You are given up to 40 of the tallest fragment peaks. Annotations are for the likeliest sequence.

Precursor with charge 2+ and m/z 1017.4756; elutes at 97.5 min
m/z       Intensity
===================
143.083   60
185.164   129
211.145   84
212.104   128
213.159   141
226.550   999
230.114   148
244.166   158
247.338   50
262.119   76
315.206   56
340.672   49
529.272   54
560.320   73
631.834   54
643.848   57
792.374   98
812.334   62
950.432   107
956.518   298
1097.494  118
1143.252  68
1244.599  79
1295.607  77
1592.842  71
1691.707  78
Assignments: [(244.17, "y2 +PK"), (792.37, "y6"), (950.43, "y8 +SA"), (1097.49, "y9 +F"), (1244.60, "y10 +F"), (143.08, "b2 +AA"), (230.11, "b3 +S"), (529.27, "b6 +LGE"), (212.10, "b3-H2O")]
First choice: AASLGEFNFFSAWM[+15.9949]SQPK
Match confidence: strong, 90%
Mods: oxidation on M14; Chemical formula: C94H132N22O27S; Theoretical neutral mass: 2032.9353 Da; Mass error: +0.7 ppm; Explained intensity: 28%; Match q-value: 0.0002; Residues whose order the peaks leave open: L4-E6, F7-N8, S11-A12, W13-Q16, P17-K18

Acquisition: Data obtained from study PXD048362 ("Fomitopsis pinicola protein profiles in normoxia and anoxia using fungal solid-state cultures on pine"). The specimen is from Fomitopsis pinicola. Proteolysis was carried out with trypsin. Analysis was carried out on Orbitrap Exploris 480.